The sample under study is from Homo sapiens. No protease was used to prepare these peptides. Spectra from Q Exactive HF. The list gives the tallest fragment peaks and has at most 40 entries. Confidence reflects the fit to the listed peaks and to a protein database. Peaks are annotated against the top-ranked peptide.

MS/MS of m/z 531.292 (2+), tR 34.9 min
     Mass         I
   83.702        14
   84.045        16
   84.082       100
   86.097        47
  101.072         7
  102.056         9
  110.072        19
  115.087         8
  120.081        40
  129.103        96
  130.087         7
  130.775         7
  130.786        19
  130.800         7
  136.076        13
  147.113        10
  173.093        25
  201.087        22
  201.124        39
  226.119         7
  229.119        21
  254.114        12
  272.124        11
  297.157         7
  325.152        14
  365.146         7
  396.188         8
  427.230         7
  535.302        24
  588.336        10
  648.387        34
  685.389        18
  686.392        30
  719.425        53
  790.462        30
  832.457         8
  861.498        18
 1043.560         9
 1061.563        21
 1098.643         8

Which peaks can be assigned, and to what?
y1 = 147.11 | y4 = 535.30 | y5 = 648.39 | y6 = 719.43 | y7 = 790.46 | y8 = 861.50 | b2 = 201.09 | b3 = 272.12 | y1-H2O = 129.10 | y1-NH3 = 130.09 | b3-H2O = 254.11 | b4-H2O = 325.15 | b5-H2O = 396.19 | a1 = 102.06 | a2 = 173.09 | imm. E-H2O = 84.05 | imm. K-NH3 = 84.08 | imm. L/I = 86.10

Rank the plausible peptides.
EAAAALTRMK [99%]

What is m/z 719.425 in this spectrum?
The m/z 719.425 peak is y6, meaning the last 6 residues (ALTRMK), charge 1+.